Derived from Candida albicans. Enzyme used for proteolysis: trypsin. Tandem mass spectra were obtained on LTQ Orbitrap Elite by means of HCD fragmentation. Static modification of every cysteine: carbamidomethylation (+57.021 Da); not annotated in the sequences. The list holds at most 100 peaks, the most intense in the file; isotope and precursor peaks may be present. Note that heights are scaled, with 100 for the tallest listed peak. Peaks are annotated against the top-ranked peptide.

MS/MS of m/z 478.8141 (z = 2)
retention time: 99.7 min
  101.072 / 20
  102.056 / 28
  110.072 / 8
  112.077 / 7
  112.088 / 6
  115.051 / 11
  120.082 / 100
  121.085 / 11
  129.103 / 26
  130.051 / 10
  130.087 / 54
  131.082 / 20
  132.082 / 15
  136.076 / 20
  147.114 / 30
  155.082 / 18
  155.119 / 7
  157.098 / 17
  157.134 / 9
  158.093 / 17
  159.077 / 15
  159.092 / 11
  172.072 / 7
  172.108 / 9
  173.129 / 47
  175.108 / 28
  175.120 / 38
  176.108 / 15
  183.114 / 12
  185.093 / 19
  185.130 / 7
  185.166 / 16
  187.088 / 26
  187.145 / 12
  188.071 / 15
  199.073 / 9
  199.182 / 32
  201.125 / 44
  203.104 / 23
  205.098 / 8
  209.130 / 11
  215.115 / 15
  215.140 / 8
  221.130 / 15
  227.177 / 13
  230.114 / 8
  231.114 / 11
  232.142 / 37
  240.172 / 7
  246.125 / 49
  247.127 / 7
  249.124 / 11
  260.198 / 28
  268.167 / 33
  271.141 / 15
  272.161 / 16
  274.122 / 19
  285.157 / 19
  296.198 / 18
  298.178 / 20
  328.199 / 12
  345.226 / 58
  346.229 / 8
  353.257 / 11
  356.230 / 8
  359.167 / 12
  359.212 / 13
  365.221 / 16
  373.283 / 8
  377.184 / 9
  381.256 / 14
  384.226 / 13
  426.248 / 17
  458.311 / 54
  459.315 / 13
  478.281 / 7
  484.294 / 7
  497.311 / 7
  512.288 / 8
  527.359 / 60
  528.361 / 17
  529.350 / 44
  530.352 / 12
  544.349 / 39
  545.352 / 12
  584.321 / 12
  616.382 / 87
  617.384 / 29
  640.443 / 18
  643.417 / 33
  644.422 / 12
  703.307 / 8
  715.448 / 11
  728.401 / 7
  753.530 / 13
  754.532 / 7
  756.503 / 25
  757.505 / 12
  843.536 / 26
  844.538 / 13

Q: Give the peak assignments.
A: y1 147.11, y2 260.20, y3 373.28, y5 544.35, y6 643.42, y7 756.50, y8 843.54, b2 201.13, y1-H2O 129.10, y1-NH3 130.09, b2-H2O 183.11, b3-H2O 296.20, a2 173.13, y5 M+1 545.35, y6 M+1 644.42, y7 M+1 757.51, y8 M+1 844.54

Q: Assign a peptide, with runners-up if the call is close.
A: LSLVGNILK
Chance of being right: 99%

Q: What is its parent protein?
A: J domain-containing protein (CAALFM_CR05130CA, A0A1D8PSY2), residues 94 to 102.

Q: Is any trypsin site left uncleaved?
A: It has none.

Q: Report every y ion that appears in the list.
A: y1, y2, y3, y5, y6, y7 and y8.

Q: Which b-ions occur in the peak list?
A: b2.